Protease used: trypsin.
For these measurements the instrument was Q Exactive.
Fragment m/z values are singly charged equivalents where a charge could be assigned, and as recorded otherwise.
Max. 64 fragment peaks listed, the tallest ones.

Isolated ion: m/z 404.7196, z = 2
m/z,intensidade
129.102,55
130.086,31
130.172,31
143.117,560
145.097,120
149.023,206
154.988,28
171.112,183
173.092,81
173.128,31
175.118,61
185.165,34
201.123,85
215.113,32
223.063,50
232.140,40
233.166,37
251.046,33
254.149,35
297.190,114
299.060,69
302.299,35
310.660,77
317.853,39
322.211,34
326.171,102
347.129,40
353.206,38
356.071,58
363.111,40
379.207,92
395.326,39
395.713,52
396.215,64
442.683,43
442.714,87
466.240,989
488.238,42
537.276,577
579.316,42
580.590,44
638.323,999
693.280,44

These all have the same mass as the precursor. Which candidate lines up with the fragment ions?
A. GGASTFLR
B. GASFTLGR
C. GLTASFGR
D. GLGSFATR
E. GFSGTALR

Final answer: C, GLTASFGR.

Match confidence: 99%
Peak assignments:
* 143.117 = a2
* 145.097 = internal TA-CO
* 171.112 = b2
* 173.092 = internal TA
* 175.118 = y1
* 215.113 = y2-NH3
* 232.140 = y2
* 254.149 = b3-H2O
* 310.660 = y6-H2O++
* 379.207 = y3
* 395.713 = parent-H2O++
* 466.240 = y4
* 537.276 = y5
* 638.323 = y6